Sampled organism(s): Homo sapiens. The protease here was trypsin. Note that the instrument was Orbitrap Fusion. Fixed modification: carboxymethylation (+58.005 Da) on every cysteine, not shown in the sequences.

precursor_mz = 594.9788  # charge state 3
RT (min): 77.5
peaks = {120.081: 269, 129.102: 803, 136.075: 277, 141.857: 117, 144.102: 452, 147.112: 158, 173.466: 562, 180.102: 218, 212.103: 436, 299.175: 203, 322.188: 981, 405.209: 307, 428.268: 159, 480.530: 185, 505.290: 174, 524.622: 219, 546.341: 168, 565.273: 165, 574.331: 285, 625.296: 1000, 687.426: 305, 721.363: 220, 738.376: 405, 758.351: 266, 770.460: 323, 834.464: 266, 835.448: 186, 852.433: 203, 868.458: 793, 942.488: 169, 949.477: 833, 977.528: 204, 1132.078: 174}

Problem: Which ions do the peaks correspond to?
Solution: y_1 147.112, y_4 405.209, y_6 625.296, y_7 738.376, y_8 852.433, y_9 949.477, b_5 574.331, b_6 687.426, b_7 834.464, y_1-H2O 129.102, y_7-NH3 721.363, b_7-CH4SO 770.460, a_5 546.341, internal GQI 299.175, immonium F 120.081, immonium Y 136.075

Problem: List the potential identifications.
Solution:
#1 FKGQILM(+15.99)PNIGYGSNK | 0.99

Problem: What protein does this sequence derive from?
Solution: Large ribosomal subunit protein eL32 (RPL32, P62910), residues 49 to 64.

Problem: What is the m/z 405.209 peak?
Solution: mz=405.209; ion=y_4; description=the last 4 residues (GSNK), charge 1+